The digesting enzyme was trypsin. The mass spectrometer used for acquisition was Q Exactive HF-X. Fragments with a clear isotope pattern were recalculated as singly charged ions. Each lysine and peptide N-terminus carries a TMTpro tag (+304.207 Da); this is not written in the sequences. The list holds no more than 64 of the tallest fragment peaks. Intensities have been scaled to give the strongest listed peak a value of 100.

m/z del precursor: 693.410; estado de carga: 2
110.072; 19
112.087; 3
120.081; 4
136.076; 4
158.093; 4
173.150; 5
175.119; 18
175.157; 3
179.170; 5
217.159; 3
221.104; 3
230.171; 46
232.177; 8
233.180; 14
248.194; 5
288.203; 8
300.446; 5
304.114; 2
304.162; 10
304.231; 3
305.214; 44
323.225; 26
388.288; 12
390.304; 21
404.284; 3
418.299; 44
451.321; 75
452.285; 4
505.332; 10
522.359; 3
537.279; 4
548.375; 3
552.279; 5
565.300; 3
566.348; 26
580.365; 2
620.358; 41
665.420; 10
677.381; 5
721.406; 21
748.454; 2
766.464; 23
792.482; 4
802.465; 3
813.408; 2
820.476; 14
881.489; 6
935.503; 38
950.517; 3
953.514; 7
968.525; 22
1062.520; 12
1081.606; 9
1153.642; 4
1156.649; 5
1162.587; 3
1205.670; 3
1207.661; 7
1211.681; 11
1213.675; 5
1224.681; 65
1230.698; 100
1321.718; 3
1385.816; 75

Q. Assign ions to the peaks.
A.
* 451.321 = y1 +K
* 566.348 = y2 +D
* 665.420 = y3 +V
* 766.464 = y4 +T
* 881.489 = y5 +D
* 968.525 = y6 +S
* 418.299 = b1 +L
* 505.332 = b2 +S
* 620.358 = b3 +D
* 721.406 = b4 +T
* 820.476 = b5 +V
* 935.503 = b6 +D
* 748.454 = y4-H2O
* 950.517 = y6-H2O
* 802.465 = b5-H2O
* 390.304 = a1
* 792.482 = a5
* 1385.816 = parent
* 304.114 = int SDT
* 305.214 = cleaved tag

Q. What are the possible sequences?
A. {"LSDTVDK": "99%"}

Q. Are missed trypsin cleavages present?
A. No missed sites.

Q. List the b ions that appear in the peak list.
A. b1, b2, b3, b4, b5 and b6.

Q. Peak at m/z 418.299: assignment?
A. m/z 418.299 corresponds to b1, i.e. the first residue (L), charge 1+.

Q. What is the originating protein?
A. Liprin-alpha-1 (PPFIA1, Q13136), residues 447 to 453.